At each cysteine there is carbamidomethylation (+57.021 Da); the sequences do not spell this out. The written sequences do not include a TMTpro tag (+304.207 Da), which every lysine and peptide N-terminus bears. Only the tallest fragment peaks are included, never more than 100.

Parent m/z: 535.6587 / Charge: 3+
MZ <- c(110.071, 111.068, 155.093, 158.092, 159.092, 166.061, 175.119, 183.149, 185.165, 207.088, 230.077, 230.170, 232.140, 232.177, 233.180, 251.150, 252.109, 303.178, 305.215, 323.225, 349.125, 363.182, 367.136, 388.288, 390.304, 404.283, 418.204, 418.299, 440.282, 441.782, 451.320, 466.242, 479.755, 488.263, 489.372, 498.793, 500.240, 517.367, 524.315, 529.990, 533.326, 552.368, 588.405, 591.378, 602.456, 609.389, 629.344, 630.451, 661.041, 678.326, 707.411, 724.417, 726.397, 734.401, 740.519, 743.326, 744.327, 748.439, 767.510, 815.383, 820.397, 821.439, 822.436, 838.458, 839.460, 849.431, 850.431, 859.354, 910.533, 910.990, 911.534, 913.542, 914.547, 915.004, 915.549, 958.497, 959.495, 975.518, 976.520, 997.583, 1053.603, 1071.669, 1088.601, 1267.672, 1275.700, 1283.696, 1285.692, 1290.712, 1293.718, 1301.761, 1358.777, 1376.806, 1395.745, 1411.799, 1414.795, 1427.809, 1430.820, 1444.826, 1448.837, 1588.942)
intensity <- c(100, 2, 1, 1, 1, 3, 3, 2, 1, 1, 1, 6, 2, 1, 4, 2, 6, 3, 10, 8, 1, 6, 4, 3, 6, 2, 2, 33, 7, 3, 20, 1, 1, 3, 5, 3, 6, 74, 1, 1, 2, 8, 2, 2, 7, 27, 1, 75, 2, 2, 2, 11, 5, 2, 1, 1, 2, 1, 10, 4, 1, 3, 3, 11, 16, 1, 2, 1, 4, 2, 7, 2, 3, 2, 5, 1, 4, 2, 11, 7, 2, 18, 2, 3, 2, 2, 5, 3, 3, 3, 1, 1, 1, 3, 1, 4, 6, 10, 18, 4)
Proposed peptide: LVIHNDGTK (0.99)
Chemical formula: C59[13C]14H123N15[15N]4O20; Precursor error: -0.0 ppm; Matched intensity: 62%; Bond coverage: 8 of 8; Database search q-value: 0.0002; From protein: Volume-regulated anion channel subunit LRRC8D (Lrrc8d, Q5U308); Position in protein: 616-624; Organism: Rattus norvegicus; Measured neutral mass: 1603.954 Da; Order taken from the database: none
Peak assignments:
- imm(H), 110.07
- int(ND), 230.08
- int(IH), 251.15
- int(HN), 252.11
- intact tag, 305.22
- int(HND), 367.14
- a1, 390.30
- b1, 418.30
- y1, 451.32
- y6++, 488.26
- a2, 489.37
- b6++, 498.79
- b2, 517.37
- y2, 552.37
- y3-H2O, 591.38
- a3, 602.46
- y3, 609.39
- b3, 630.45
- y4, 724.42
- b4, 767.51
- y5-NH3, 821.44
- y5, 838.46
- y6-NH3, 958.50
- y6, 975.52
- b7, 1053.60
- y7, 1088.60

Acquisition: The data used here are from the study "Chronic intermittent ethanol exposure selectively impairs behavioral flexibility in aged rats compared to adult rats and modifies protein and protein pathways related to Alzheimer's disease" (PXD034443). Organism(s): Rattus norvegicus. Recorded for this sample: material: hippocampus; time: aged (70 weeks old at start); tmt mix: ethanol gavage and water gavage rats; fraction: 10. Digestion was done with trypsin. Instrument | Q Exactive HF.